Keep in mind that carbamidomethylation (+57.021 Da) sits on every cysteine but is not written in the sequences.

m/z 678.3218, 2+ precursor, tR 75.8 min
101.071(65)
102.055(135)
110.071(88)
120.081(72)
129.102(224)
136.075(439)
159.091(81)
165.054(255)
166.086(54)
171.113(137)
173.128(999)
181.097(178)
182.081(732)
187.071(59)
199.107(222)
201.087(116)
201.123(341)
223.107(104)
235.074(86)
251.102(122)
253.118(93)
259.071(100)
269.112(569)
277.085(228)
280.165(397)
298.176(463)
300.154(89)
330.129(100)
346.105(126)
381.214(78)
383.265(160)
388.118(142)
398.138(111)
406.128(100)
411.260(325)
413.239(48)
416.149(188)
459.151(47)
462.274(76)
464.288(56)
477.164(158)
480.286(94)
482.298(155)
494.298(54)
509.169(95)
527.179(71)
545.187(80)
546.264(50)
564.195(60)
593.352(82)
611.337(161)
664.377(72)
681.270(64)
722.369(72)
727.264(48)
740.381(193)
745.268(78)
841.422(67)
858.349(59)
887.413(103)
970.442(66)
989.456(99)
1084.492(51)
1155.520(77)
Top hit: TVPTVIAEEM[Oxidation]SY
Confidence: very high
Could also be: none in contention
Mods: oxidation on M10 | Calculated mass: 1354.6326 Da | Precursor error: -2.6 ppm | Bond coverage: 8 of 11 | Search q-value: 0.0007 | Protein match: Transmembrane protein 106B (TMEM106B, Q9NUM4) | Measured neutral mass: 1354.629 Da | Order taken from the database: T1-V2, T4-V5, A7-E8
Matched peaks: {"y1": 182.08, "y2": 269.11, "y3": 416.15, "y4": 545.19, "y6": 745.27, "y7": 858.35, "y10": 1155.52, "b2": 201.12, "b3": 298.18, "y2-H2O": 251.10, "y3-H2O": 398.14, "y4-H2O": 527.18, "y6-CH4SO": 681.27, "y6-H2O": 727.26, "b3-H2O": 280.17, "b4-H2O": 381.21, "a2": 173.13, "int. PT-CO": 171.11, "int. PT-H2O": 181.10, "int. PT": 199.11, "int. AE": 201.09, "int. M[Oxidation]S": 235.07, "int. EM[Oxidation]": 277.09, "int. AEE": 330.13, "int. EEM[Oxidation]-H2O": 388.12, "int. EEM[Oxidation]": 406.13, "int. PTVI": 411.26, "int. VIAE": 413.24, "int. AEEM[Oxidation]": 477.16, "int. PTVIA": 482.30, "int. PTVIAE": 611.34, "immonium E": 102.06, "immonium Y": 136.08}

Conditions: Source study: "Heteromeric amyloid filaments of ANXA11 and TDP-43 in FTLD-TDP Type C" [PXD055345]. The specimen is from Homo sapiens. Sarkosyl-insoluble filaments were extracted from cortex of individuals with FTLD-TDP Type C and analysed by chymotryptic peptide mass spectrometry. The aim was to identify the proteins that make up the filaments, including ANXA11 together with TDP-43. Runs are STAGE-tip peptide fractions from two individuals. Recorded for this sample: material: prefrontal cortex, sarkosyl-insoluble filament extract; clinical group: FTLD-TDP type C; extract: sarkosyl-insoluble, chymotrypsin digest; fraction: 1. Proteolytic enzyme: chymotrypsin. Fragment spectra were generated by HCD and measured on Q Exactive Plus.